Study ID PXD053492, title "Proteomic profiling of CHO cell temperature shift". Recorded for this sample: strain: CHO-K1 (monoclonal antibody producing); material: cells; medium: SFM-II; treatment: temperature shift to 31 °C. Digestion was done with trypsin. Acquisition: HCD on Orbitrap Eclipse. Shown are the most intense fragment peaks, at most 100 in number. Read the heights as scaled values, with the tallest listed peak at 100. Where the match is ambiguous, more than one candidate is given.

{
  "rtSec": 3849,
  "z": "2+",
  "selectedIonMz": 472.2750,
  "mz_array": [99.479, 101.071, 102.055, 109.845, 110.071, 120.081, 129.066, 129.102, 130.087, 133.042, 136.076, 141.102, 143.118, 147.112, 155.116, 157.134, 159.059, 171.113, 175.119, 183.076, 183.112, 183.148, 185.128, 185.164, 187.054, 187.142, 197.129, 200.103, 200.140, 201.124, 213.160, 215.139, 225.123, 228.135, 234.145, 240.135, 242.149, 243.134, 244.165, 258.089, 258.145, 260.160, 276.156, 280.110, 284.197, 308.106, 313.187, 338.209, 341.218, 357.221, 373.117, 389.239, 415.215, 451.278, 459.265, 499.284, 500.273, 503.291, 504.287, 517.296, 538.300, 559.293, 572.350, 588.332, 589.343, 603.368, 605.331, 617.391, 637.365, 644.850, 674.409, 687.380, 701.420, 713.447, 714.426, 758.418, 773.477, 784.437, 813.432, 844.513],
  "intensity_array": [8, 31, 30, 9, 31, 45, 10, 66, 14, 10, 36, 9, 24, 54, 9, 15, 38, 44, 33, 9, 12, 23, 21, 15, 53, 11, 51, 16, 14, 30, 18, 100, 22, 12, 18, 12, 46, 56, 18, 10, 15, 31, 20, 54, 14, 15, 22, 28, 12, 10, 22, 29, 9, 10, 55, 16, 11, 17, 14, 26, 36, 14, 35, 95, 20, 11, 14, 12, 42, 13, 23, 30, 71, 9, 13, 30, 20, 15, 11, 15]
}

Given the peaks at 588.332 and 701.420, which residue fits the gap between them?
The separation is 113.088, consistent with leucine or isoleucine (L/I) at residue mass 113.084.

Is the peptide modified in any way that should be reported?
No modification to report.

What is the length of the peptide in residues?
Length: 8 residues.

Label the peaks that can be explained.
147.112 y1 +K | 276.156 y2 +E | 389.239 y3 +L | 517.296 y4 +Q | 588.332 y5 +A | 701.420 y6 +L | 243.134 b2 +EL | 129.102 y1-H2O | 130.087 y1-NH3 | 258.145 y2-H2O | 499.284 y4-H2O | 500.273 y4-NH3 | 225.123 b2-H2O | 338.209 b3-H2O | 102.055 a1 | 215.139 a2 | 313.187 int LAQ | 101.071 imm(Q)

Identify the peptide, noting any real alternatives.
ELLAQLEK (secure)

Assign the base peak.
The peak at m/z 215.139 is a2: the first 2 residues (EL), charge 1+, minus CO.

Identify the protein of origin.
Protein bicaudal D homolog 2 isoform X2 (Bicd2, A0A9J7FT12), residues 499 to 506; the same sequence is also encoded elsewhere (other genes: 1).